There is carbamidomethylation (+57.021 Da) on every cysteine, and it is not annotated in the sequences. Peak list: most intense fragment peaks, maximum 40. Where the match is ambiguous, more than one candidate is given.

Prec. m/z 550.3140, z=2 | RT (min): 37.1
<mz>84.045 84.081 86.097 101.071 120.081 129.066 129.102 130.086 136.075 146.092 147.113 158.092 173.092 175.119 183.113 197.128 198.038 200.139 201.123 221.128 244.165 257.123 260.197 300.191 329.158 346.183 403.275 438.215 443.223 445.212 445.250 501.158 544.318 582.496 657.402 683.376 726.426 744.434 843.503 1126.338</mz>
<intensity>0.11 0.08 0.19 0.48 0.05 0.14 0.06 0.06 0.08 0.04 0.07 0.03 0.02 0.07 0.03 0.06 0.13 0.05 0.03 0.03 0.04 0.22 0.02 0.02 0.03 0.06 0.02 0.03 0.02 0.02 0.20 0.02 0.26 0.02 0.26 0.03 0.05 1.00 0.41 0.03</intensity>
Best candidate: GAQVSLVVNGR, probability 0.99
Molecular formula: C46H82N16O15
Calculated mass: 1098.6146 Da
Precursor error: -1.0 ppm
Matched intensity: 79%
Cleavages seen: 8 of 10
Source protein: Metallo-beta-lactamase domain-containing protein 1 (A0A5K4F0M2)
Residues: 134-144
Protein's organism: Schistosoma mansoni
Observed mass: 1098.613 Da
Order not fixed by the main ion series: G1-A2, N9-G10
Fragment assignments: {"y7": 744.434, "a2": 101.071, "y8": 843.503, "y5": 544.318, "y6": 657.402, "b3": 257.123, "y4": 445.250, "immonium L/I": 86.097, "b2": 129.066, "immonium Q-NH3": 84.045, "y1": 175.119, "y3": 346.183, "y7-H2O": 726.426, "SL internal": 201.123, "SL-H2O internal": 183.113, "y3-NH3": 329.158, "y1-NH3": 158.092, "VSL internal": 300.191, "b5": 443.223}

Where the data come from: Material from Schistosoma mansoni was analysed. Sample details: material: esophageal fragment of adult worm; time: adult, 45 days after mouse infection. Protein cleavage by trypsin. MS instrument: Q Exactive HF.